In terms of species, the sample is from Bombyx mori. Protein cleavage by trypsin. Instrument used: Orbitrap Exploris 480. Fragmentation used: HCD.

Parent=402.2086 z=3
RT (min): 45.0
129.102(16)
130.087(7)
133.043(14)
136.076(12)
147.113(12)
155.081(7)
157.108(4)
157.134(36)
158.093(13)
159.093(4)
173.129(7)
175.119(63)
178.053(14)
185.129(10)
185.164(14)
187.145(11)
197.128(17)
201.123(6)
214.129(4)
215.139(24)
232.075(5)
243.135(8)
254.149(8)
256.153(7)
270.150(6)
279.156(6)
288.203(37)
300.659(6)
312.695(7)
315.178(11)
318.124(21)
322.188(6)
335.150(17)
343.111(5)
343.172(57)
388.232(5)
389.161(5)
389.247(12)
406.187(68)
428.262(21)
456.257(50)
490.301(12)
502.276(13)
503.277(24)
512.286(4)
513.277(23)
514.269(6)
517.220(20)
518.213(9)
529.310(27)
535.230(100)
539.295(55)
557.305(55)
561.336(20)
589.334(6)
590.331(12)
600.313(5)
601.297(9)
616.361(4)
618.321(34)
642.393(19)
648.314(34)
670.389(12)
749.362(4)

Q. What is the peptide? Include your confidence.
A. RGELTLEAC[+57.0215]R (99%)

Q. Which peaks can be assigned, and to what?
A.
133.043,Imm-C(cam)
157.108,y1-H2O
158.093,y1-NH3
175.119,y1
187.145,int LT-CO
197.128,int LT-H2O
214.129,b2
215.139,int LT
232.075,int AC[+57.0215]
243.135,int EL
270.150,b5-H2O^2
279.156,b5^2
315.178,a3
318.124,y2-NH3
335.150,y2
343.172,b3
389.161,y3-NH3
406.187,y3
428.262,a4
456.257,b4
517.220,y4-H2O
529.310,a5
535.230,y4
539.295,b5-H2O
557.305,b5
642.393,a6
648.314,y5
670.389,b6
749.362,y6